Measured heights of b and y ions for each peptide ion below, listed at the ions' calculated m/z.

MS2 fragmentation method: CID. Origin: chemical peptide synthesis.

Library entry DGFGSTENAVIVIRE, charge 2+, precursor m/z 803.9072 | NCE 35
(304.162,304)[y(2)] (320.124,21)[b(3)] (377.146,32)[b(4)] (400.255,12)[y(7)++] (417.246,391)[y(3)] (457.277,3)[y(8)++] (464.178,27)[b(5)] (516.314,1000)[y(4)] (565.225,24)[b(6)] (572.322,5)[y(10)++]
(629.398,661)[y(5)] (644.349,21)[y(12)++] (694.268,47)[b(7)] (717.883,94)[y(13)++] (728.466,268)[y(6)] (730.381,385)[b(14)++] (746.394,42)[y(14)++] (799.504,4)[y(7)] (808.311,7)[b(8)] (879.348,106)[b(9)]
(913.547,186)[y(8)] (978.416,296)[b(10)] (1042.589,128)[y(9)] (1091.500,458)[b(11)] (1143.637,145)[y(10)] (1190.569,279)[b(12)] (1230.669,64)[y(11)] (1287.690,127)[y(12)] (1303.653,301)[b(13)] (1434.759,1)[y(13)]
(1459.754,1)[b(14)]

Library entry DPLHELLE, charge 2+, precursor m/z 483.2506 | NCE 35
(148.060,195)[y(1)] (213.087,3)[b(2)] (261.145,232)[y(2)] (296.640,1)[b(5)++] (326.171,10)[b(3)] (353.182,17)[b(6)++] (374.229,7)[y(3)] (377.211,2)[y(6)++] (409.724,323)[b(7)++] (425.737,37)[y(7)++]
(463.230,22)[b(4)] (503.271,11)[y(4)] (592.273,22)[b(5)] (640.330,18)[y(5)] (705.357,427)[b(6)] (753.414,12)[y(6)] (818.441,1000)[b(7)] (850.467,1)[y(7)]

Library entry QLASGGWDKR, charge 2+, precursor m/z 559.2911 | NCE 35
(175.119,98)[y(1)] (242.150,53)[b(2)] (303.214,1000)[y(2)] (313.187,62)[b(3)] (331.174,6)[y(5)++] (359.685,27)[y(6)++] (400.219,17)[b(4)] (403.201,80)[y(7)++] (418.241,35)[y(3)] (438.720,149)[y(8)++]
(457.241,11)[b(5)] (472.235,12)[b(9)++] (495.262,60)[y(9)++] (514.262,24)[b(6)] (604.320,26)[y(4)] (661.342,59)[y(5)] (700.341,17)[b(7)] (718.363,146)[y(6)] (805.395,196)[y(7)] (815.368,365)[b(8)]
(876.432,331)[y(8)] (943.463,22)[b(9)] (989.516,23)[y(9)]